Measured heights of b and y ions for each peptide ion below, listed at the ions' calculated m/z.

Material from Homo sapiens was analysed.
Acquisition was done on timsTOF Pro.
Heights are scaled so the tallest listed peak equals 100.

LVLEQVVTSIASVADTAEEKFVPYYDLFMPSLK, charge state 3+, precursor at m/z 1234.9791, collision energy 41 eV
mz 260.1969 intensity 68 y2
mz 682.4134 intensity 43 b6
mz 874.4600 intensity 46 y14 2+
mz 1082.6456 intensity 62 b10
mz 1116.0939 intensity 31 b21 2+
mz 1165.6282 intensity 100 b22 2+
mz 1276.6282 intensity 88 y10
mz 1311.1459 intensity 29 y23 2+
mz 1373.6810 intensity 37 y11
mz 1411.2039 intensity 71 y25 2+
mz 1461.7277 intensity 42 y26 2+
mz 1511.2620 intensity 57 y27 2+
mz 1525.8472 intensity 37 b15
mz 1560.7961 intensity 15 y28 2+
mz 1624.8254 intensity 95 y29 2+
mz 1689.3467 intensity 52 y30 2+
mz 1697.9320 intensity 14 b17

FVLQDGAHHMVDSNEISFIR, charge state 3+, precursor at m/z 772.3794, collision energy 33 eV
mz 247.1441 intensity 100 b2
mz 360.2282 intensity 20 b3
mz 435.2714 intensity 36 y3
mz 439.7402 intensity 20 y7 2+
mz 488.2867 intensity 39 b4
mz 522.3035 intensity 18 y4
mz 603.3137 intensity 25 b5
mz 618.3032 intensity 87 b11 2+
mz 635.3875 intensity 16 y5
mz 731.3723 intensity 15 b7
mz 776.3541 intensity 17 b14 2+
mz 792.8830 intensity 49 y13 2+
mz 914.4258 intensity 62 y16 2+
mz 978.4551 intensity 19 y17 2+
mz 1034.9971 intensity 51 y18 2+
mz 1080.5320 intensity 8 y9
mz 1136.5305 intensity 41 b10
mz 1179.6005 intensity 8 y10
mz 1310.6409 intensity 27 y11

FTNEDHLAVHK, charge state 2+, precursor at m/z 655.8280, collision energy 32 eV
mz 284.1717 intensity 44 y2
mz 454.2773 intensity 100 y4
mz 567.3613 intensity 54 y5
mz 607.2358 intensity 49 b5
mz 704.4202 intensity 64 y6
mz 928.4159 intensity 62 b8
mz 1164.5432 intensity 12 b10

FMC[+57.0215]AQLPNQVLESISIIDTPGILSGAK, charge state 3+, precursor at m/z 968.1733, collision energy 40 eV
mz 275.1714 intensity 4 y3
mz 279.1162 intensity 48 b2
mz 362.2034 intensity 20 y4
mz 439.1468 intensity 38 b3
mz 475.2875 intensity 19 y5
mz 510.1839 intensity 20 b4
mz 588.3715 intensity 25 y6
mz 592.8479 intensity 18 y12 2+
mz 638.2425 intensity 98 b5
mz 645.3930 intensity 5 y7
mz 742.4457 intensity 100 y8
mz 751.3266 intensity 60 b6
mz 843.4935 intensity 6 y9
mz 848.3793 intensity 12 b7
mz 857.4853 intensity 31 y17 2+
mz 958.5204 intensity 84 y10
mz 1071.6045 intensity 71 y11
mz 1076.5967 intensity 30 y21 2+
mz 1090.4808 intensity 6 b9
mz 1133.1387 intensity 13 y22 2+
mz 1184.6885 intensity 35 y12
mz 1189.5493 intensity 22 b10
mz 1271.7206 intensity 42 y13
mz 1302.6333 intensity 19 b11
mz 1384.8046 intensity 10 y14
mz 1431.6759 intensity 4 b12
mz 1471.8367 intensity 4 y15
mz 1518.7080 intensity 20 b13
mz 1600.8793 intensity 26 y16
mz 1631.7920 intensity 22 b14

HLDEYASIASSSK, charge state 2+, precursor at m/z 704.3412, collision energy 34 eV
mz 321.1768 intensity 49 y3
mz 408.2089 intensity 78 y4
mz 479.2460 intensity 100 y5
mz 495.2198 intensity 57 b4
mz 679.3621 intensity 40 y7
mz 1157.5321 intensity 30 y11
mz 1270.6161 intensity 33 y12

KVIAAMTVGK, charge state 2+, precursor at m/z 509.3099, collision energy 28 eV
mz 303.2027 intensity 13 y3
mz 341.2547 intensity 41 b3
mz 404.2504 intensity 33 y4
mz 535.2908 intensity 19 y5
mz 606.3279 intensity 56 y6
mz 677.3651 intensity 41 y7
mz 715.4171 intensity 15 b7
mz 790.4492 intensity 100 y8
mz 871.5070 intensity 28 b9
mz 889.5176 intensity 28 y9

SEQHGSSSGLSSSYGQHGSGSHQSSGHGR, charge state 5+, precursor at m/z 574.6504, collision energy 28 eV
mz 232.1404 intensity 84 y2
mz 426.2208 intensity 44 y4
mz 482.1994 intensity 100 b4
mz 485.7149 intensity 38 b10 2+
mz 513.2528 intensity 61 y5
mz 577.2583 intensity 62 y12 2+
mz 600.2849 intensity 38 y6
mz 626.2529 intensity 20 b6
mz 645.7878 intensity 73 y13 2+
mz 713.2849 intensity 40 b7
mz 728.3434 intensity 82 y7
mz 738.3278 intensity 66 y15 2+
mz 857.3384 intensity 41 b9
mz 863.3754 intensity 22 y17 2+
mz 865.4023 intensity 14 y8
mz 970.4225 intensity 10 b10
mz 1057.4545 intensity 35 b11
mz 1096.4879 intensity 47 y11
mz 1135.4763 intensity 54 b23 2+
mz 1153.5093 intensity 52 y12

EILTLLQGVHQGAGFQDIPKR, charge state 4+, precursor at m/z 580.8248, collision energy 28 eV
mz 400.2667 intensity 95 y3
mz 457.2657 intensity 48 b4
mz 513.3508 intensity 78 y4
mz 516.2853 intensity 49 y9 2+
mz 544.7960 intensity 30 y10 2+
mz 628.3777 intensity 61 y5
mz 677.3547 intensity 35 y12 2+
mz 755.3997 intensity 67 y14 2+
mz 756.4363 intensity 89 y6
mz 875.9710 intensity 62 y16 2+
mz 903.5047 intensity 28 y7
mz 983.0369 intensity 100 y18 2+
mz 1088.5847 intensity 40 y10
mz 1216.6433 intensity 12 y11

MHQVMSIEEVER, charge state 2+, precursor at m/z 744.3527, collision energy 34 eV
mz 269.1067 intensity 16 b2
mz 397.1653 intensity 92 b3
mz 496.2337 intensity 52 b4
mz 627.2742 intensity 60 b5
mz 661.3151 intensity 100 y5
mz 774.3992 intensity 36 y6
mz 861.4312 intensity 78 y7
mz 956.4329 intensity 16 b8
mz 992.4717 intensity 56 y8
mz 1091.5402 intensity 32 y9
mz 1219.5988 intensity 41 y10

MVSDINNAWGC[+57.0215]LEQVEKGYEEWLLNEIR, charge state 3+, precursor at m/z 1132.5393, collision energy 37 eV
mz 417.2456 intensity 72 y3
mz 433.1751 intensity 77 b4
mz 531.2885 intensity 73 y4
mz 644.3726 intensity 33 y5
mz 775.4041 intensity 51 y12 2+
mz 845.3822 intensity 77 b8
mz 953.4889 intensity 100 y15 2+
mz 1072.5786 intensity 26 y8
mz 1088.4829 intensity 28 b10
mz 1154.5675 intensity 44 y18 2+
mz 1162.5198 intensity 40 b20 2+
mz 1183.0782 intensity 60 y19 2+
mz 1227.0410 intensity 13 b21 2+
mz 1276.1179 intensity 46 y20 2+
mz 1311.6365 intensity 63 y21 2+
mz 1425.6794 intensity 73 y23 2+
mz 1482.2214 intensity 73 y24 2+
mz 1554.7075 intensity 29 b26 2+
mz 1583.2510 intensity 41 y26 2+
mz 1611.2495 intensity 28 b27 2+

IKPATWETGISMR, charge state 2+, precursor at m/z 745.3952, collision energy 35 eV
mz 242.1863 intensity 10 b2
mz 393.1915 intensity 35 y3
mz 410.2762 intensity 47 b4
mz 563.2970 intensity 22 y5
mz 664.3447 intensity 49 y6
mz 697.4032 intensity 65 b6
mz 793.3873 intensity 45 y7
mz 979.4666 intensity 34 y8
mz 1080.5143 intensity 100 y9
mz 1151.5514 intensity 10 y10
mz 1248.6041 intensity 90 y11

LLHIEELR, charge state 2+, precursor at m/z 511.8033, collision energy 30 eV
mz 288.2030 intensity 28 y2
mz 364.2343 intensity 63 b3
mz 417.2456 intensity 16 y3
mz 477.3184 intensity 20 b4
mz 546.2882 intensity 42 y4
mz 606.3610 intensity 6 b5
mz 659.3723 intensity 100 y5
mz 735.4036 intensity 44 b6
mz 796.4312 intensity 22 y6
mz 909.5153 intensity 22 y7

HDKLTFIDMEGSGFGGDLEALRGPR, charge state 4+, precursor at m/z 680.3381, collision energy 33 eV
mz 381.1881 intensity 12 b3
mz 456.2747 intensity 57 y8 2+
mz 485.7533 intensity 100 b8 2+
mz 542.2989 intensity 96 y10 2+
mz 551.2735 intensity 52 b9 2+
mz 570.8096 intensity 22 y11 2+
mz 644.3439 intensity 57 y12 2+
mz 669.4155 intensity 55 y6
mz 672.8546 intensity 28 y13 2+
mz 744.8813 intensity 73 y15 2+
mz 809.4026 intensity 19 y16 2+
mz 874.9229 intensity 44 y17 2+
mz 911.5421 intensity 18 y8
mz 932.4363 intensity 62 y18 2+
mz 988.9784 intensity 48 y19 2+
mz 1026.5691 intensity 9 y9
mz 1117.5254 intensity 30 b21 2+
mz 1272.6130 intensity 36 b24 2+